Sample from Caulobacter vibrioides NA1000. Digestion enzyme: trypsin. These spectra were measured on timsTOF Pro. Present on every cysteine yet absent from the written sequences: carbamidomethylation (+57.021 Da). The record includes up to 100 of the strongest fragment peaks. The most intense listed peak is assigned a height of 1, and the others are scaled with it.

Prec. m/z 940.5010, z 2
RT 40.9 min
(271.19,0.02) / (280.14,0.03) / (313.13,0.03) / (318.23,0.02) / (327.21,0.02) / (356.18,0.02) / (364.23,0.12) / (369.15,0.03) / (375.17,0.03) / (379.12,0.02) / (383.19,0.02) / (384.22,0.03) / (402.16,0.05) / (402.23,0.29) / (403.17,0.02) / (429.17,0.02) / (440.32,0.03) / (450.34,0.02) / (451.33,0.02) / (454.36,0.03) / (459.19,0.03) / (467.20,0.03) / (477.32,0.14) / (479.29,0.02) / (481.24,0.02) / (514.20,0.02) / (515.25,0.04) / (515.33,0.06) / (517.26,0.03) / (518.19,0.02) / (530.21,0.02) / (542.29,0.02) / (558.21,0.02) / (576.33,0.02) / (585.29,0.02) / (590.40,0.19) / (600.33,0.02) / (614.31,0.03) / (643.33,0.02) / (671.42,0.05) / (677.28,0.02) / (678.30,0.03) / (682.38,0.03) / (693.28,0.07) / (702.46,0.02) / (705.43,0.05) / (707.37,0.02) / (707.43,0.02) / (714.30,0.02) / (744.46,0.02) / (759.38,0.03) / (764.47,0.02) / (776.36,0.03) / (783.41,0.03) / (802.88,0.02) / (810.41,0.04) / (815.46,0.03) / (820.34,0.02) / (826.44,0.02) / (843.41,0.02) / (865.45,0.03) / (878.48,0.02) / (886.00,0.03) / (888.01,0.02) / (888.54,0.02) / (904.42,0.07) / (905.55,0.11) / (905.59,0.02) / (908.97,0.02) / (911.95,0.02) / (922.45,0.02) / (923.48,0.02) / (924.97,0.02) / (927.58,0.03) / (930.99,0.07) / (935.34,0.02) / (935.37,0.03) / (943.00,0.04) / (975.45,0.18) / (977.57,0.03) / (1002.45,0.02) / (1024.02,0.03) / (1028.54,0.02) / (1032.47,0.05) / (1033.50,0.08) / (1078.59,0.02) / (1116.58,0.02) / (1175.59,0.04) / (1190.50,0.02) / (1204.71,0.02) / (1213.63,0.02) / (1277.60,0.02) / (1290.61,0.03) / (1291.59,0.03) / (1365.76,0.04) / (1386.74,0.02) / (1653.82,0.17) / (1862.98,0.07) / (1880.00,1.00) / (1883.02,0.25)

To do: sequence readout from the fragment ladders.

Precursor (2+) at m/z 940.5010: neutral mass 1878.987 Da.

The y series is read from the C-terminus and starts from water plus a proton (19.018):
y(n) 402.23: +383.21 = unidentified residues
y(n) 517.26: +115.03 = D
y(n) 677.28: +160.02 = C(+57.02)
y(n) 776.36: +99.08 = V
y(n) 904.42: +128.06 = Q
y(n) 975.45: +71.03 = A
y(n) 1175.59: +200.14 = unidentified residues
y(n) 1290.61: +115.02 = D
y(n) 1653.82: +363.21 = unidentified residues
Subtracting the last y ion from MH+: 226.17 = possibly L/I + L/I

Beginning at a proton (1.007), read the b ions from the N-terminus:
b(n) 364.23: +363.22 = unidentified residues
b(n) 477.32: +113.09 = L/I
b(n) 590.40: +113.08 = L/I
b(n) 705.43: +115.03 = D
b(n) 905.55: +200.12 = maybe L/I + S, or T + V; order not shown

Between the cleavages of b 364.23 and y 1653.82, by the precursor mass: 137.05 = H

The steps fix [226.17 Da]HLLD[200.12 Da]AQVCD[383.21 Da], where a mass stands for residues that they leave open. L stands for leucine or isoleucine, which have the same mass.

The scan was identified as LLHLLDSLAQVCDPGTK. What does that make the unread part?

226.17 Da is LL, whose residues add up to 226.168.
200.12 Da is SL, whose residues add up to 200.116.
383.21 Da is PGTK, whose residues add up to 383.217.
Whole peptide: calculated 1878.987 Da, measured 1878.987.

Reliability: very high, 99%
Annotated peaks: b3 364.23, y4-H2O 384.22, y4 402.23, b4 477.32, y5 517.26, b5 590.40, y6 677.28, b12^2+ 682.38, b6 705.43, y7 776.36, y8 904.42, b8 905.55, y9 975.45, y11 1175.59, y12 1290.61, y15 1653.82, precursor 1880.00